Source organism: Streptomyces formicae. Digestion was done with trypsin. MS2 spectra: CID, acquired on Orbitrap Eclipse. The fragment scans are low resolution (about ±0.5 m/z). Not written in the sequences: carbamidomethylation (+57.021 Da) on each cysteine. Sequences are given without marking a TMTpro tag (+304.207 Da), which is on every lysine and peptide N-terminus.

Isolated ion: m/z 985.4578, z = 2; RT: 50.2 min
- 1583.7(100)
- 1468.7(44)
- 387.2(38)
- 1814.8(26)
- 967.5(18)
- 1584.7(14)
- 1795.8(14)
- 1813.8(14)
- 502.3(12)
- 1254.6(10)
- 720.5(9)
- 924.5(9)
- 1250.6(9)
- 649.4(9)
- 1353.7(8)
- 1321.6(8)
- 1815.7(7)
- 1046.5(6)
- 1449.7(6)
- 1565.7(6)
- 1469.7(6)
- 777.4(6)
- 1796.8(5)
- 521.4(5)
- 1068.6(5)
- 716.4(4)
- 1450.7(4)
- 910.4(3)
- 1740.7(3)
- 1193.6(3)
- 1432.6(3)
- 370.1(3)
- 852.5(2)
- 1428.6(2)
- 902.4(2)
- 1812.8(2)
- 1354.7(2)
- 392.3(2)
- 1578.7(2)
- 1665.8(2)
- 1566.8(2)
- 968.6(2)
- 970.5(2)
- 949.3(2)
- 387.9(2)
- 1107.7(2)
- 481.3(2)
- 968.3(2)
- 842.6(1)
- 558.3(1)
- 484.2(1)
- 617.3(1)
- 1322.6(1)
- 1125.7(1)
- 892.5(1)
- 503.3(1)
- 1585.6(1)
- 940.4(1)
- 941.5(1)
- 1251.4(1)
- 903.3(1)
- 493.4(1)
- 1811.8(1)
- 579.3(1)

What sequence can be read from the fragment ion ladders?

The precursor ion at m/z 985.4578 carries charge 2+, so its neutral mass is 1968.901 Da.

Take water plus a proton (19.018) as the start and read the y series from the C-terminus:
y ion 387.2: +368.2 = a stretch that the mass alone does not identify
y ion 502.3: +115.1 = D
y ion 617.3: +115.0 = D
y ion 716.4: +99.1 = V
y ion 902.4: +186.0 = a gap consistent with W, or A + D, or E + G, or S + V
y ion 1046.5: +144.1 = a gap consistent with G + S
y ion 1193.6: +147.1 = F
y ion 1250.6: +57.0 = G
y ion 1321.6: +71.0 = A
y ion 1449.7: +128.1 = Q
y ion 1578.7: +129.0 = E
Subtract the last y ion from the whole peptide (MH+): 391.2 = S with the terminal +304.21

The b ions, taken from the N-terminus, build up from a proton (1.007):
b1 392.3: +391.3 = S with the terminal +304.21
b2 521.4: +129.1 = E
b3 649.4: +128.0 = Q
b4 720.5: +71.1 = A
b5 777.4: +56.9 = G
b6 924.5: +147.1 = F
b8 1068.6: +144.1 = a gap consistent with G + S
b9 1125.7: +57.1 = G
b10 1254.6: +128.9 = E
b11 1353.7: +99.1 = V
b12 1468.7: +115.0 = D
b13 1583.7: +115.0 = D
b15 1795.8: +212.1 = a gap consistent with D + P, or L/I + V
Step from the last b ion to MH+ less water: 156.1 = R

Together the steps give SEQAGF[144.1]GEVDD[212.1]R, with each open stretch written as its mass.

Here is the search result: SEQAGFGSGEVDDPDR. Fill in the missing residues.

Gap 144.1 -> GS (144.053)
Gap 212.1 -> PD (212.080)
The whole peptide comes to 1968.899 Da, against 1968.901 measured.

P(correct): 0.99
Peak annotations: 1583.7 [b13], 1468.7 [b12], 387.2 [y3], 1584.7 [b13 isotope], 1795.8 [b15], 502.3 [y4], 1254.6 [b10], 720.5 [b4], 924.5 [b6], 1250.6 [y12], 649.4 [b3], 1353.7 [b11], 1321.6 [y13], 1046.5 [y10], 1449.7 [y14], 1565.7 [b13-H2O], 1469.7 [b12 isotope], 777.4 [b5], 1796.8 [b15 isotope], 521.4 [b2], 1068.6 [b8], 716.4 [y6], 1193.6 [y11], 1432.6 [y14-NH3], 370.1 [y3-NH3], 902.4 [y8], 1354.7 [b11 isotope], 392.3 [b1], 1578.7 [y15], 617.3 [y5], 1322.6 [y13 isotope], 1125.7 [b9], 1251.4 [y12 isotope], 903.3 [y8 isotope], 493.4 [a2]